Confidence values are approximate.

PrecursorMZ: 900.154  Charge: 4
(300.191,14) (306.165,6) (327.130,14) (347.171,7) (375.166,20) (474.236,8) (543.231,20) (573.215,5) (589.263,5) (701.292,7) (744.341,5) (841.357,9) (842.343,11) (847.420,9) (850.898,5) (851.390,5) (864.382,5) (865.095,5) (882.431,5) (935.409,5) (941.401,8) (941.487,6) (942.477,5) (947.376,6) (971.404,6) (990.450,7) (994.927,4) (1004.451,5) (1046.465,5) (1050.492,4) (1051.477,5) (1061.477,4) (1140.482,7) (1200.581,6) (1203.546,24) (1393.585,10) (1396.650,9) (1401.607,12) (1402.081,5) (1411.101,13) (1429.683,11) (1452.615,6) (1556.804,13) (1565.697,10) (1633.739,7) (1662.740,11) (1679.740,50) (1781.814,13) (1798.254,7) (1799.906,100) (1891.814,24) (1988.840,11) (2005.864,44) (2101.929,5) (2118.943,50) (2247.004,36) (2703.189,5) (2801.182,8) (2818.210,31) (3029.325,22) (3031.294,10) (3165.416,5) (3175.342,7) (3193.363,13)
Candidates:
1. HGGYQPSDEHKTDLNPDNLQGGDDLDPNYVLSS | strong
Modified residues: none; Elemental formula: C152H225N43O59; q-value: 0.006; Protein match: Creatine kinase B-type (Ckb, Q04447); Precursor neutral mass: 3596.587 Da; Peptide ends: one end was not made by the enzyme; Residues whose order the peaks leave open: H1-Q5, P6-D8, E9-D13, P16-D17, G21-Y29, L31-S33
Fragment assignments: 306.165 is y3, 543.231 is b5, 842.343 is b8, 1452.615 is b13, 1565.697 is b14, 1679.740 is b15, 1891.814 is b17, 2005.864 is b18, 2118.943 is b19, 2247.004 is b20, 3193.363 is b29, 3165.416 is y29-H2O, 1988.840 is b18-NH3, 994.927 is b18-NH3^2, 2101.929 is b19-NH3, 2801.182 is b26-H2O, 1401.607 is b26-NH3^2, 3175.342 is b29-H2O, 300.191 is int(VLS), 327.130 is int(NPD), 375.166 is int(PNY), 474.236 is int(PNYV)

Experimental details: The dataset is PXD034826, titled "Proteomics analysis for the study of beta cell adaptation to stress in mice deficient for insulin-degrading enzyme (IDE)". Species: Mus musculus. Recorded for this sample: strain: NOD; material: pancreatic islets. The digesting enzyme was trypsin. Spectra were acquired on timsTOF. Where isotope peaks gave a fragment's charge, it was converted to its singly charged m/z.